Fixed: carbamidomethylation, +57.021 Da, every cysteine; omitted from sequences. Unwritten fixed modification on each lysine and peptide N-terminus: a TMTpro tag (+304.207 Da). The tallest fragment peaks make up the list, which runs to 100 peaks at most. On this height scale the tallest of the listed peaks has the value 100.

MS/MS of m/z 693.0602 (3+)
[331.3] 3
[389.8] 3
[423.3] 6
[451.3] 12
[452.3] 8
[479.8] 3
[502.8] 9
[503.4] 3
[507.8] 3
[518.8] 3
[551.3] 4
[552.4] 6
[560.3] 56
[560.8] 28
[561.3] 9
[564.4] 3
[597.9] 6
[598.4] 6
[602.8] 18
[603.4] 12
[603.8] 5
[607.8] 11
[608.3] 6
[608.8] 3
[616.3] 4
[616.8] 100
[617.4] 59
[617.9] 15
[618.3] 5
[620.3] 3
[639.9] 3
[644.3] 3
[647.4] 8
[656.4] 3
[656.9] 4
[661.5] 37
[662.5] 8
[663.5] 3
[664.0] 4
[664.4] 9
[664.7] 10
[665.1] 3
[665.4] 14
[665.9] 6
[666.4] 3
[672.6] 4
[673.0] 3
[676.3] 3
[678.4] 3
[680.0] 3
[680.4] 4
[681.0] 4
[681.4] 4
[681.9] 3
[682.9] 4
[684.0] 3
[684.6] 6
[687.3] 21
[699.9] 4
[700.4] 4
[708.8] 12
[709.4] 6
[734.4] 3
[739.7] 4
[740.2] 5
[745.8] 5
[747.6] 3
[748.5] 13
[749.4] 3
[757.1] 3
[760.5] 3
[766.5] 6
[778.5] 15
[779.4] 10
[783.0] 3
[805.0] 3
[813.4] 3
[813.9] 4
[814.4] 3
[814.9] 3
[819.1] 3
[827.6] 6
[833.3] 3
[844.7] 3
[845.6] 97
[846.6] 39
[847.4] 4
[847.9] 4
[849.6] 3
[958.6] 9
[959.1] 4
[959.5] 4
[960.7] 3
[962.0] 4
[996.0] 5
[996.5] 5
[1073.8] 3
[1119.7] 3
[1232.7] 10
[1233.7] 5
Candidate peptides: {"CTVTHTDLPSPLK": 0.99}
Modifications: only the fixed ones; Mass error: +2.6 ppm; Matched intensity: 51%; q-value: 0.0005; Measured neutral mass: 2076.159 Da; Residues the ladder does not order: C1-T4, H5-T6
Assignments:
y1: 451.3
y2: 564.4
y3: 661.5
y4: 748.5
y5: 845.6
y6: 958.6
y6²⁺: 479.8
y7: 1073.8
b4: 766.5
b6²⁺: 502.8
b7²⁺: 560.3
b8: 1232.7
b8²⁺: 616.8
b10²⁺: 708.8
y5-H2O: 827.6
b8-H2O²⁺: 607.8
b3 or b9²⁺: 665.4
parent-H2O³⁺: 687.3
y3+i: 662.5
y4+i: 749.4
y5+i: 846.6
b8+i: 1233.7

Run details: Organism of origin: Macaca mulatta. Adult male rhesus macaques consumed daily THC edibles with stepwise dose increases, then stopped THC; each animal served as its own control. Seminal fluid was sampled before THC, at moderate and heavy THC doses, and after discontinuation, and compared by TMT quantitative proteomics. Conditions of this sample: run type: fraction series; material: seminal fluid; mixed conditions: pre-THC, moderate THC, heavy THC and post-discontinuation samples plus pooled reference. Digest: trypsin. Measured on Orbitrap Fusion. Fragment m/z values are accurate only to about 0.5.